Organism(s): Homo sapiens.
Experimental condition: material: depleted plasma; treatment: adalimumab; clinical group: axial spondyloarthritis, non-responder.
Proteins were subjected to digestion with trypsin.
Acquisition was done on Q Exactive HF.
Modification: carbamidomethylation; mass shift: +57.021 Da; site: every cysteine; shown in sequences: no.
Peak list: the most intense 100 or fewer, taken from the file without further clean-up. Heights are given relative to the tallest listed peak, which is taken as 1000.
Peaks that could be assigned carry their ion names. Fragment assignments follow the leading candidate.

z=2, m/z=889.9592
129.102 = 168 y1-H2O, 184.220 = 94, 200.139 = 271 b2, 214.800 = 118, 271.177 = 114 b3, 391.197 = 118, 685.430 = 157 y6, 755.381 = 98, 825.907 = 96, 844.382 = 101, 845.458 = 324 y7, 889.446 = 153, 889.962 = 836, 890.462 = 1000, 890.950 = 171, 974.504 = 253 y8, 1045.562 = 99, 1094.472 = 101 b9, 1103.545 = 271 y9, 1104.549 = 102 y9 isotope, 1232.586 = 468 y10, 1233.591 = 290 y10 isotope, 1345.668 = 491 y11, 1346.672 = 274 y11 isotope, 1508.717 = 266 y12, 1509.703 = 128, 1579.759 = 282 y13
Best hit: AKAYLEEECPATLRK
Estimated confidence: high, 99%
Chemical formula: C77H127N21O25S; Monoisotopic mass: 1777.9033 Da; Share of listed intensity explained: 56%; Bonds covered: 8 of 14; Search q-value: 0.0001; Protein match: Zinc-alpha-2-glycoprotein (AZGP1, P25311); Residues: 178-192; Taxon: Homo sapiens; Precursor neutral mass: 1777.904 Da; Order not shown by the fragments: A1-K2, P10-K15